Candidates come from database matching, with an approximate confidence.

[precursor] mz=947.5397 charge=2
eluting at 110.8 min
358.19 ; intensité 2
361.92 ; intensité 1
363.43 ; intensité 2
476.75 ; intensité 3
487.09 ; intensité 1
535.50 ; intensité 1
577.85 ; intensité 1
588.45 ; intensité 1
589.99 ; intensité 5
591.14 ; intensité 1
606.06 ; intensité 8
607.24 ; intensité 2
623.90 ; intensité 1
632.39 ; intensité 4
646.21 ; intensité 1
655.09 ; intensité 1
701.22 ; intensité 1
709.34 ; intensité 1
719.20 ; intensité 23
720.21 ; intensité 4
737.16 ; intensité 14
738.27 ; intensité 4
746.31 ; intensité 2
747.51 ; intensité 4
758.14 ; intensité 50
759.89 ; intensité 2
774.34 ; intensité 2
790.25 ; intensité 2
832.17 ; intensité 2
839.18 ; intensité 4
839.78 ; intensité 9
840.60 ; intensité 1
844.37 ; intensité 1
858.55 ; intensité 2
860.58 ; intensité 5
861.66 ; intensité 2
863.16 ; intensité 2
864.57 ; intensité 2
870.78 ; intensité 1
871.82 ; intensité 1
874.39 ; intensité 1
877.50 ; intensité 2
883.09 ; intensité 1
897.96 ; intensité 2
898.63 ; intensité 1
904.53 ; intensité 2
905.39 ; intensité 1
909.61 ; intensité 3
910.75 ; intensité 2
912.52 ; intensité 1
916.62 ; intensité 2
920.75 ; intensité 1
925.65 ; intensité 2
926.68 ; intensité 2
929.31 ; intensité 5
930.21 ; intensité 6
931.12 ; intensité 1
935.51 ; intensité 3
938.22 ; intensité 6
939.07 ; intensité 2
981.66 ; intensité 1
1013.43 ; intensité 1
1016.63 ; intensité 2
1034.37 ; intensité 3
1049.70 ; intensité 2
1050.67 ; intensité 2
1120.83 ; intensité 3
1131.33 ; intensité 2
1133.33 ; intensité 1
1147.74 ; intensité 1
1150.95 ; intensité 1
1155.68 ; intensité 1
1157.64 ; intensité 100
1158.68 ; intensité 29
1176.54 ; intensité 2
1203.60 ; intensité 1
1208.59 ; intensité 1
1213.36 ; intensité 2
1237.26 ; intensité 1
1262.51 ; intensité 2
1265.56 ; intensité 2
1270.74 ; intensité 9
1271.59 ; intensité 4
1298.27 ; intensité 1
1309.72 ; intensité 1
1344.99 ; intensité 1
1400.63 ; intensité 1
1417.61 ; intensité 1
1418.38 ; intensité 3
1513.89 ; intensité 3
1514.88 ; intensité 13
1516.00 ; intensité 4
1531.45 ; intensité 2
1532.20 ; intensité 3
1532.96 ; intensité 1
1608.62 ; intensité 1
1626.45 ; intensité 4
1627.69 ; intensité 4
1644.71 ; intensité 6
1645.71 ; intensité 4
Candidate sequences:
1. ESYPFLPTVIDGVLLPK[Label:13C(6)] 99%
Theoretical neutral mass: 1893.0595 Da
Precursor mass error: +2.8 ppm
Explained intensity: 69%
Backbone bonds with an ion: 9 of 16
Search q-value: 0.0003
Protein: Liver carboxylesterase 1 (Ces1, Q8VCC2)
Location: 313-329
Precursor neutral mass: 1893.065 Da
Order taken from the database: E1-S2, P4-F5, P7-T8, G12-L15, P16-K17
Interpreted peaks: 606.06 b5-H2O | 607.24 b5-H2O M+1 | 632.39 y6 | 719.20 b6-H2O | 720.21 b6-H2O M+1 | 737.16 b6 | 738.27 b6 M+1 | 747.51 y7 | 758.14 y14^2+ | 839.78 y15^2+ | 860.58 y8 | 861.66 y8 M+1 | 935.51 b8 | 1016.63 b9-H2O | 1034.37 b9 | 1157.64 y11 | 1158.68 y11 M+1 | 1270.74 y12 | 1271.59 y12 M+1 | 1513.89 b14-H2O | 1514.88 y14 | 1516.00 y14 M+1 | 1644.71 b15 | 1645.71 b15 M+1

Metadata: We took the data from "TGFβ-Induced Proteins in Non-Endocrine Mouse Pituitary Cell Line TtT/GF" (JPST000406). This one is from Mus musculus. Proteins were cut into peptides with trypsin. Instrument = LTQ Orbitrap. Low-resolution MS/MS; allow 0.5 m/z on fragment masses.